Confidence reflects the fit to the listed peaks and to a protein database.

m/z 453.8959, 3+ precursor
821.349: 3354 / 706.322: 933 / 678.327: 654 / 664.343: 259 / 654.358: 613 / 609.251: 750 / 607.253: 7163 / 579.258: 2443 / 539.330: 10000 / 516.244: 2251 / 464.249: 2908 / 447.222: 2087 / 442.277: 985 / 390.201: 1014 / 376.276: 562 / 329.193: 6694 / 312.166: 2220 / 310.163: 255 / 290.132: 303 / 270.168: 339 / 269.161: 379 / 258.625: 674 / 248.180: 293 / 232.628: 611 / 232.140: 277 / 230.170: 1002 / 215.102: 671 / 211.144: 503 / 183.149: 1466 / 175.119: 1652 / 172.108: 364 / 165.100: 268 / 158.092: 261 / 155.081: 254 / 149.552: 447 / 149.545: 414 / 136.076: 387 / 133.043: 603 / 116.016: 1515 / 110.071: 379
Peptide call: (tmt)-C(cam)GC(cam)VDPLPGR
Estimated confidence: 99%
Alternatives: nothing close
Calculated monoisotopic mass: 1358.6638 Da; Matched intensity: 78%; Protein match: Sperm microtubule inner protein 6 (SPMIP6, Q8NCR6); Species: Homo sapiens; Order taken from the database: none
Peak assignments: 133.043 [imm(C(cam))] | 155.081 [int(PG)] | 158.092 [y1-NH3] | 165.100 [y3(2+)] | 175.119 [y1] | 183.149 [int(PL-CO)] | 211.144 [int(PL)] | 215.102 [int(VD)] | 230.170 [tag ion] | 232.140 [y2] | 270.168 [y5(2+)] | 312.166 [y3-NH3] | 329.193 [y3] | 390.201 [b1] | 442.277 [y4] | 447.222 [b2] | 539.330 [y5] | 579.258 [a3] | 607.253 [b3] | 654.358 [y6] | 678.327 [a4] | 706.322 [b4] | 821.349 [b5]

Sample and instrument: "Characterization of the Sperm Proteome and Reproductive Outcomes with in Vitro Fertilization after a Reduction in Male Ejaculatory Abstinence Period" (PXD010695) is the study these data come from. The sample was taken from Homo sapiens. Peptides were produced with trypsin as the protease. Peptides were fragmented with HCD and the spectra were recorded on Orbitrap Fusion.